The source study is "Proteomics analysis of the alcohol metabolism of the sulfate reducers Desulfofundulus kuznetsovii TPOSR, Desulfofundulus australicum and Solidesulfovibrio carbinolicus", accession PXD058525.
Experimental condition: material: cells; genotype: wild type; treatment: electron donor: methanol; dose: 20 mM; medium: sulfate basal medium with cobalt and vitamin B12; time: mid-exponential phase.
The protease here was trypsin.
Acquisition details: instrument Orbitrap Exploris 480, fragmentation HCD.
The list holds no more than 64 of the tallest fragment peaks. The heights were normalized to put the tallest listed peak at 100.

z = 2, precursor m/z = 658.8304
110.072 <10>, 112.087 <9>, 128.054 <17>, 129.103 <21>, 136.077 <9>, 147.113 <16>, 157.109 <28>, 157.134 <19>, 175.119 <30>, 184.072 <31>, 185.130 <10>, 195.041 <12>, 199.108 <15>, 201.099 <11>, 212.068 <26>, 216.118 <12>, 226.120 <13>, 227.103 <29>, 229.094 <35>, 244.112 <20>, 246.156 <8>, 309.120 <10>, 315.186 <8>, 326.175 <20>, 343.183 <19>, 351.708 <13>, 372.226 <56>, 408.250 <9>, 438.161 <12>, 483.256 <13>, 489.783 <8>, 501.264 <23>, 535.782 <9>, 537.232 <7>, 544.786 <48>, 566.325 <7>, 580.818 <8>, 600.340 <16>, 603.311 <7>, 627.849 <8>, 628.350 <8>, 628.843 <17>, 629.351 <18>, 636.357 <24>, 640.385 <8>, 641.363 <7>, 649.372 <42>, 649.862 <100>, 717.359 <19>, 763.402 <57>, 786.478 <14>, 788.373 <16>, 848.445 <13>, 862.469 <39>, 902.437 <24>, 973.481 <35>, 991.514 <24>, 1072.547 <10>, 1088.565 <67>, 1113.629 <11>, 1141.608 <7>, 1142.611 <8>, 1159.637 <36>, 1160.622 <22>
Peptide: NNPEVYVEPQK
Assignment confidence: high
Competing matches: n/a
Mods: none
Calculated mass: 1315.6408 Da
Cleavages seen: 8 of 10
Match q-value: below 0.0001
Protein match: Penicillin-binding protein activator LpoB (C3Y92_18440, A0A4P6HUF1)
Order taken from the database: P9-Q10
Fragment annotation:
| m/z | ion |
|---|---|
| 147.113 | y1 |
| 372.226 | y3 |
| 501.264 | y4 |
| 600.340 | y5 |
| 763.402 | y6 |
| 862.469 | y7 |
| 991.514 | y8 |
| 1088.565 | y9 |
| 544.786 | y9²⁺ |
| 229.094 | b2 |
| 129.103 | y1-H2O |
| 483.256 | y4-H2O |
| 535.782 | y9-H2O²⁺ |
| 212.068 | b2-NH3 |
| 309.120 | b3-NH3 |
| 438.161 | b4-NH3 |
| 537.232 | b5-NH3 |
| 201.099 | a2 |
| 326.175 | internal PEV |
| 136.077 | Imm-Y |